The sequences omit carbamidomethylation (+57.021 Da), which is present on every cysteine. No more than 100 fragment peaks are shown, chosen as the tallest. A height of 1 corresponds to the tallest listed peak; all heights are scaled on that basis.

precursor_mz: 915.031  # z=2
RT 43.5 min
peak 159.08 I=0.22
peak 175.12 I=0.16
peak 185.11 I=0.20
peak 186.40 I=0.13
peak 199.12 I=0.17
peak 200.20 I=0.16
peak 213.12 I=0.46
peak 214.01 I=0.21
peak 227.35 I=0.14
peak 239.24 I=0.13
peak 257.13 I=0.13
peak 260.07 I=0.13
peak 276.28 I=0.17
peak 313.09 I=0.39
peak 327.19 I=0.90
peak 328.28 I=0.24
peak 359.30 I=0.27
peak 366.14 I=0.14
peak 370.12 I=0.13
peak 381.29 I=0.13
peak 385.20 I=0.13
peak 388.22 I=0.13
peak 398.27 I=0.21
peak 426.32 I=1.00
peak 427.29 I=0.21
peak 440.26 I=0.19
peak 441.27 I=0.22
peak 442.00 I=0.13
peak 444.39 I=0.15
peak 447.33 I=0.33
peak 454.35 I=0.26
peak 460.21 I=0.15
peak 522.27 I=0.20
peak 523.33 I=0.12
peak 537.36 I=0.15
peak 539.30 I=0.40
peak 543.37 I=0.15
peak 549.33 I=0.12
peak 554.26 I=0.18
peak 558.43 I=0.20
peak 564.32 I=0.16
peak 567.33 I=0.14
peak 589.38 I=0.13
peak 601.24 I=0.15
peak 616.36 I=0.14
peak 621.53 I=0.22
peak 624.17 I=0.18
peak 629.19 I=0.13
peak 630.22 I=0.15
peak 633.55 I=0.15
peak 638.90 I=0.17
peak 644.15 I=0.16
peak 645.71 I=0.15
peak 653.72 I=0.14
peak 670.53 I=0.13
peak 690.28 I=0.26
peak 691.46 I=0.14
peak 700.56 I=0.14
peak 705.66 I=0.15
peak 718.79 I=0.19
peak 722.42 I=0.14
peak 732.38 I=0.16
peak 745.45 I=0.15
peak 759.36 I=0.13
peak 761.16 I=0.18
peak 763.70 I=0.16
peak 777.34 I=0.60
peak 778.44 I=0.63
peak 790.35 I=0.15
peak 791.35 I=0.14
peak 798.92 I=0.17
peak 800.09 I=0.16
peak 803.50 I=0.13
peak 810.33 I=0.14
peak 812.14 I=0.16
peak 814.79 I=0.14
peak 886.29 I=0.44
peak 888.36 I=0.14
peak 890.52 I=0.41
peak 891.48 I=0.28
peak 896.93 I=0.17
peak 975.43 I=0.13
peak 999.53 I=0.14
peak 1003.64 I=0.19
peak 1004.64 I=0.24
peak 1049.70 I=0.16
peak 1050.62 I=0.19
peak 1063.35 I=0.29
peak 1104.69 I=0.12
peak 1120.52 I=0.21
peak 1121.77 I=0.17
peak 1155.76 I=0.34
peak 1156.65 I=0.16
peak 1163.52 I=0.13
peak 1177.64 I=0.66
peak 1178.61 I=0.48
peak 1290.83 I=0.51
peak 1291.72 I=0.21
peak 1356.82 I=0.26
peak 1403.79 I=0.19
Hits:
- IVNVLIGAYAQEGLIQK - 99%
Modifications: none
Molecular formula: C84H141N21O24
Monoisotopic mass: 1828.0458 Da
Explained intensity: 31%
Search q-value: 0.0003
Measured neutral mass: 1828.047 Da
Peak annotations: a2 185.11, b2 213.12, y2-H2O 257.13, b3 327.19, y3 388.22, a4 398.27, b4 426.32, b4 iso1 427.29, b5-NH3 522.27, b5 539.30, y5 558.43, y11²⁺ 589.38, y8 886.29, y10 1120.52, y11 1177.64, y11 iso1 1178.61, y12 1290.83, y12 iso1 1291.72, y13 1403.79

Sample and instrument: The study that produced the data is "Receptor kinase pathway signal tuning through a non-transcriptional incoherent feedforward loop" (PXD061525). Organism(s): Arabidopsis thaliana. Sample conditions: treatment: CLE45 peptide; material: seedlings; dose: 20 nM; time: 2 h treatment; extract: anti-GFP immunoprecipitate, MAKR5 gel band 60-100 kDa. The peptides result from digestion with trypsin. MS used: Orbitrap Fusion. Fragment tolerance: 0.5 m/z.